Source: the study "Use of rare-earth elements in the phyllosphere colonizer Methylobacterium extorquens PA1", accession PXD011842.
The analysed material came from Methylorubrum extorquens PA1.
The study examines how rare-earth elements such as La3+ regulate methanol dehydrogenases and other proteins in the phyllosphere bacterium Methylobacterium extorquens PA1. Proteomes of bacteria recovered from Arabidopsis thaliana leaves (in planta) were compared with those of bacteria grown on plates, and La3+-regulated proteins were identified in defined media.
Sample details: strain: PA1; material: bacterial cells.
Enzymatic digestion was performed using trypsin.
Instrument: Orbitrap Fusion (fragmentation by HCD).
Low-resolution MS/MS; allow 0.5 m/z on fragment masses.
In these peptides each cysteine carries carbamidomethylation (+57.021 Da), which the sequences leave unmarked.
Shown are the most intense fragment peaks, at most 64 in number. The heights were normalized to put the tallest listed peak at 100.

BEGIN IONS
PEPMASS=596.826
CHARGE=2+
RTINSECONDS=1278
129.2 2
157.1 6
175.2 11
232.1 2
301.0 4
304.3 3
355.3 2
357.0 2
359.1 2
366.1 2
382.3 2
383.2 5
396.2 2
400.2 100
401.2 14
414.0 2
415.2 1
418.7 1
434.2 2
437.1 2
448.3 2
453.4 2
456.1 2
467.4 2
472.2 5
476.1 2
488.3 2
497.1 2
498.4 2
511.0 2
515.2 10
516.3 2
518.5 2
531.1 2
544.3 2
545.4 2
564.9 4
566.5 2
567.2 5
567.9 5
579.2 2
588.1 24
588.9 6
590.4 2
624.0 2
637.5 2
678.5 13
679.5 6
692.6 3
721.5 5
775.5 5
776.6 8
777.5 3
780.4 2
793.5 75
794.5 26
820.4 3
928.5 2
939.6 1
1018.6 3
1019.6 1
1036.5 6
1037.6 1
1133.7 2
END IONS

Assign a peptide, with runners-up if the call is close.
1. RPLPVDDPQR [very strong]

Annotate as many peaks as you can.
129.2 = a1, 157.1 = y1-H2O, 175.2 = y1, 382.3 = y3-H2O, 383.2 = y3-NH3, 400.2 = y3, 401.2 = y3 iso1, 515.2 = y4, 516.3 = y4 iso1, 588.1 = precursor-H2O 2+, 678.5 = b6, 679.5 = b6 iso1, 775.5 = b7-H2O, 776.6 = b7-NH3, 777.5 = b7-NH3 iso1, 793.5 = b7, 794.5 = b7 iso1, 1036.5 = y9, 1037.6 = y9 iso1